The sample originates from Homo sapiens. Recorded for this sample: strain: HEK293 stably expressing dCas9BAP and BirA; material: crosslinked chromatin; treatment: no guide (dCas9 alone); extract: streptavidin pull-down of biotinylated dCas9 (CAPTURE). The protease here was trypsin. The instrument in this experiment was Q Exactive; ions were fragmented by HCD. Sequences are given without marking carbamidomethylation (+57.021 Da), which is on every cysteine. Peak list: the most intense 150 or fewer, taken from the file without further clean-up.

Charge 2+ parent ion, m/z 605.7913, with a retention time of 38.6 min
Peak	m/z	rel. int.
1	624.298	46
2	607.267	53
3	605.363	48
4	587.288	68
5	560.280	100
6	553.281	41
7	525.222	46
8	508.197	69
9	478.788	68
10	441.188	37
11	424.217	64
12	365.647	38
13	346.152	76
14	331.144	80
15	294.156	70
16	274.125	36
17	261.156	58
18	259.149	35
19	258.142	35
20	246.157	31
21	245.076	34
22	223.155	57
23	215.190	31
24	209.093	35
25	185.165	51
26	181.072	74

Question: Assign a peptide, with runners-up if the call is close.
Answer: [Carbamyl]-HLCAVYYNK
Match confidence: very likely

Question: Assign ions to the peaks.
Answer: 261.16 is y2 +NK, 424.22 is y3 +Y, 587.29 is y4 +Y, 181.07 is b1 +[Carbamyl]-H, 294.16 is b2 +L, 525.22 is b4 +CA, 624.30 is b5 +V, 331.14 is internal CAV

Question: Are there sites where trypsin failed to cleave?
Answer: Count: 0.

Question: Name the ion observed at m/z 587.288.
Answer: m/z 587.288 = y4; the last 4 residues (YYNK), charge 1+.

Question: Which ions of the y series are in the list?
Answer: y2, y3 and y4.

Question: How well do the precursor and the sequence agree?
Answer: Calculated m/z 605.7873 implies an error of +6.6 ppm.